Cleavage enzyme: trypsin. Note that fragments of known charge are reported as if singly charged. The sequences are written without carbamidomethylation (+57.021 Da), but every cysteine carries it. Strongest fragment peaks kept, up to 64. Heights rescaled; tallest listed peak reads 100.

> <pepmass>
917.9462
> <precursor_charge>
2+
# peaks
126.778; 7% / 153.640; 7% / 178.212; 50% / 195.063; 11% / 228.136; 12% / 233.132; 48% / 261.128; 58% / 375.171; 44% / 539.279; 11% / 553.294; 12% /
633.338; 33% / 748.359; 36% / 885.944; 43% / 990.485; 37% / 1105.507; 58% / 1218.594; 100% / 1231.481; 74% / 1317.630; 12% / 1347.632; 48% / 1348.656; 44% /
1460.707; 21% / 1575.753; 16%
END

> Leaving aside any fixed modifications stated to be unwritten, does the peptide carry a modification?
Yes, it has oxidation on M1.

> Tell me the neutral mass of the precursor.
First m/z − 1.00728, then × 2: 1833.878 Da.

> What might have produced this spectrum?
* M[Oxidation]LNLELDEIDSQRDK (0.99)

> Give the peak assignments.
y5 (633.338); y6 (748.359); y8 (990.485); y9 (1105.507); y10 (1218.594); y11 (1347.632); y12 (1460.707); b2 (261.128); b3 (375.171); b5-CH4SO (553.294); a2 (233.132); precursor-CH4SO^2+ (885.944); LN internal (228.136)

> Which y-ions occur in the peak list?
y5, y6, y8, y9, y10, y11 and y12.

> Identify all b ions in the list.
b2 and b3.

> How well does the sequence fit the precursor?
Computed m/z 917.9462, giving 0.0 ppm error.

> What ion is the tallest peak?
Assignment for m/z 1218.594: y10, i.e. the last 10 residues (LDEIDSQRDK), charge 1+.